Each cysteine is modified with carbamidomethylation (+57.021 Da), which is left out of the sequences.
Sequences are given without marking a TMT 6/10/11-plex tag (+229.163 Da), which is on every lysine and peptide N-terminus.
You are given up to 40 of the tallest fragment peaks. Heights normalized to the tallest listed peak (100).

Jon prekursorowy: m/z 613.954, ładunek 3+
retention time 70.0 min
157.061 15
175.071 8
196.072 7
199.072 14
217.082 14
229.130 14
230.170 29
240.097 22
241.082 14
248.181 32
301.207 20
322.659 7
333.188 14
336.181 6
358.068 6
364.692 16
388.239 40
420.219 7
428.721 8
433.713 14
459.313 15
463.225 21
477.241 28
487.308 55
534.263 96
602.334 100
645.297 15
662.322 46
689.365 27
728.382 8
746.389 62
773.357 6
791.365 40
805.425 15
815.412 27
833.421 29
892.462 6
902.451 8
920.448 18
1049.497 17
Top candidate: ASVDSGSSEEQGGSSRA
Match probability: 99%
Formula: C68[13C]4H119N22[15N]O33
Calculated mass: 1838.8445 Da
Bonds covered: 14 of 16
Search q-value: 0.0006
Source protein: Polymeric immunoglobulin receptor (PIGR, P01833)
Species: Homo sapiens
Cleavage: one end was not made by the enzyme
Peak labels: internal-SS-H2O (157.061), internal-SS (175.071), internal-SE-H2O (199.072), internal-SE (217.082), y2-NH3 (229.130), intact tag (230.170), b1 (301.207), y7-H2O++ (322.659), y3 (333.188), b2 (388.239), y4 (420.219), a3 (459.313), y5 (477.241), b3 (487.308), y6 (534.263), b4 (602.334), y7-NH3 (645.297), y7 (662.322), b5 (689.365), b6-H2O (728.382), b6 (746.389), y8-H2O (773.357), y8 (791.365), a7 (805.425), b7-H2O (815.412), b7 (833.421), a8 (892.462), b8 (920.448), b9 (1049.497)

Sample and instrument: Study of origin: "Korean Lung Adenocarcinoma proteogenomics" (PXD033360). Species: Homo sapiens. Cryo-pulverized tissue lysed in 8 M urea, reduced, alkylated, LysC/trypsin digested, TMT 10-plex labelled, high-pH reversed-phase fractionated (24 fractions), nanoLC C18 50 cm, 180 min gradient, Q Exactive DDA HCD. Sample conditions: material: lung tissue; clinical group: never-smoker lung adenocarcinoma without EGFR or ALK alteration; extract: tryptic peptides, high-pH reversed-phase fraction, global proteome; fraction: 2. Proteins were proteolysed with trypsin. Measured on Q Exactive (HCD).